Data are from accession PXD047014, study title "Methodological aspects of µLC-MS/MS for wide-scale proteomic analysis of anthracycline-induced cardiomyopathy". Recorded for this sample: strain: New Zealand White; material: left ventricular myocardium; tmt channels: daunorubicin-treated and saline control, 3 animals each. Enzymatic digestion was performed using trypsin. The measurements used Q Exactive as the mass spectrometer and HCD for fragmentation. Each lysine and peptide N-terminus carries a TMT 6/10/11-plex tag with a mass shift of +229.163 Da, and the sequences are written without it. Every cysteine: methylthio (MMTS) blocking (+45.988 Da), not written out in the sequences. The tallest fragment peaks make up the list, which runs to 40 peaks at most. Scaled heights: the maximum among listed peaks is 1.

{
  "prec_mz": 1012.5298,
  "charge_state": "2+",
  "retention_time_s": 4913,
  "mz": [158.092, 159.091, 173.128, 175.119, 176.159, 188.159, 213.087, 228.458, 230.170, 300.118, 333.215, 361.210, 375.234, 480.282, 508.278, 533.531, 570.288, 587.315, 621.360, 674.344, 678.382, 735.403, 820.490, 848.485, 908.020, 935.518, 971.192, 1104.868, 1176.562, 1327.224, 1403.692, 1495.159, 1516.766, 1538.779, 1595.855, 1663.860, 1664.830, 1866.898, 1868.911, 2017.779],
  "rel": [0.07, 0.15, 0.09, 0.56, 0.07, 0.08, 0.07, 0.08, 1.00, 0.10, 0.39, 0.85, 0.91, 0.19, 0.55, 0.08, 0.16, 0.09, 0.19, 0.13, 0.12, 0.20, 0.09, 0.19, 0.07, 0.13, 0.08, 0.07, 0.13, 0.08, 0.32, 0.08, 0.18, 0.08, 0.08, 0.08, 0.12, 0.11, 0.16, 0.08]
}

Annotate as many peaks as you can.
175.119: y1, 375.234: y3, 587.315: y5, 674.344: y6, 1176.562: y10, 1403.692: y13, 1516.766: y14, 361.210: b1, 508.278: b2, 621.360: b3, 678.382: b4, 735.403: b5, 848.485: b6, 935.518: b7, 158.092: y1-NH3, 570.288: y5-NH3, 333.215: a1, 480.282: a2, 820.490: a6, 213.087: internal PD, 300.118: internal SPD, 159.091: immonium W, 230.170: tag ion

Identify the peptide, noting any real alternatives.
MFIGGLSWQTSPDSLR (confident)